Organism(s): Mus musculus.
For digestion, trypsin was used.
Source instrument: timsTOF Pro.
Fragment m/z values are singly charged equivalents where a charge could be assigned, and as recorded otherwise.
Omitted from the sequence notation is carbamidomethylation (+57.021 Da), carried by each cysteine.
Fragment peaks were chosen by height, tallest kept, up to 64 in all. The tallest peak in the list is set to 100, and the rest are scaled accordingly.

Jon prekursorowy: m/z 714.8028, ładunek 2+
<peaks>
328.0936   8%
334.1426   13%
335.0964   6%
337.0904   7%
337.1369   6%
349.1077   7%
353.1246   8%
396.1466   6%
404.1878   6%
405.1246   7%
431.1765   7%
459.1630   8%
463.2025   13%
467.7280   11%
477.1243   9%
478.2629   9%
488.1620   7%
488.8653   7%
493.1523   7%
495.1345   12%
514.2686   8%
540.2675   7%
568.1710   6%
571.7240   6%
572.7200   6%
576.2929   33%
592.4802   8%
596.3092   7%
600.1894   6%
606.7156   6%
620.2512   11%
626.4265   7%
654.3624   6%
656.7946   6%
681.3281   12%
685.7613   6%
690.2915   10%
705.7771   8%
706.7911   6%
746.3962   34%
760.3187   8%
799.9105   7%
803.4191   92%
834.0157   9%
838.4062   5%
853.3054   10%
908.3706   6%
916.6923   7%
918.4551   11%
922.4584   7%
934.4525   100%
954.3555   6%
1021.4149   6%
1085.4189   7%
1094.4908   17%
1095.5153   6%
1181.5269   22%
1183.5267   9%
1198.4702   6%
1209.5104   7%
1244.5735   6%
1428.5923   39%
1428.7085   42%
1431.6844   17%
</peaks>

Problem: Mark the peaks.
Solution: y_3 +QCR = 463.2025, y_4 +I = 576.2929, y_6 +GI = 746.3962, y_7 +G = 803.4191, y_8 +M = 934.4525, y_8^2 = 467.7280, y_9 +C = 1094.4908, y_10 +S = 1181.5269, b_3 +SCS = 335.0964, b_4 +C = 495.1345, b_8 = 853.3054, b_4-H2O = 477.1243, p-H2O^2 = 705.7771, p = 1428.5923

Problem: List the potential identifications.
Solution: SCSCMGGIIQCR
Assignment confidence: 90%

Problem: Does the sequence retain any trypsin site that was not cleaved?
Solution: No missed sites.

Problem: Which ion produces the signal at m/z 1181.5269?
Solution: The ion observed at m/z 1181.5269 is y_10. It represents the last 10 residues (SCMGGIIQCR), charge 1+.